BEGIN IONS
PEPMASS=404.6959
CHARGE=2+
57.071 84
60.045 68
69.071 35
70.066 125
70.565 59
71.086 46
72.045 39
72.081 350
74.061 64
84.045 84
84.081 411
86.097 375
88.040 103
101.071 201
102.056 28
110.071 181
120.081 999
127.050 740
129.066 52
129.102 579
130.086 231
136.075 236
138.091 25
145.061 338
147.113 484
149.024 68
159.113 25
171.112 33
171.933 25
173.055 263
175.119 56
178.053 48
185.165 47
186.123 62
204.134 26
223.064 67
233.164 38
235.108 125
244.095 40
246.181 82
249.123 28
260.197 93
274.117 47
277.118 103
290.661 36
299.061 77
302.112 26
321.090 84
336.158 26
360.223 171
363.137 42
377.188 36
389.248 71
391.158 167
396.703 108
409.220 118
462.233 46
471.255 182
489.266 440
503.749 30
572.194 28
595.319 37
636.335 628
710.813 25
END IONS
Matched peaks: imm F at 120.081, y5 at 636.335, y1-H2O at 129.102, y1 at 147.113, y4 at 489.266, imm K-NH3 at 84.081, imm V at 72.081, a2 at 145.061, b2 at 173.055, y1-NH3 at 130.086, y4-H2O at 471.255, y3 at 360.223, FEN internal at 391.158, FE internal at 277.118, imm D at 88.040, imm E-H2O at 84.045, y2 at 246.181, EN internal at 244.095, FE-CO internal at 249.123, imm E at 102.056, b3-H2O at 302.112
Proposed sequence: GDFENVK - very high
Modified residues: none | Molecular formula: C35H53N9O13 | Precursor error: +1.2 ppm | Intensity explained: 60% | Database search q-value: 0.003 | Taxon: Flavobacterium johnsoniae | Observed mass: 807.377 Da | Specificity: one end was not made by the enzyme

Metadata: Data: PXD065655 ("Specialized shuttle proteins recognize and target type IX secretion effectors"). Organism: Flavobacterium johnsoniae. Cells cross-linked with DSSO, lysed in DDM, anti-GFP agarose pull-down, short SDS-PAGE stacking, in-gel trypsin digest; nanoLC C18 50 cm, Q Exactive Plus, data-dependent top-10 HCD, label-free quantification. Sample conditions: strain: CJ1827 (streptomycin-resistant derivative of ATCC 17061); material: cell lysate; medium: Casitone Yeast Extract (CYE); extract: anti-GFP co-immunoprecipitation after DSSO cross-linking. Proteolysis was carried out with trypsin. Spectra were acquired on Q Exactive Plus. Where isotope peaks gave a fragment's charge, it was converted to its singly charged m/z.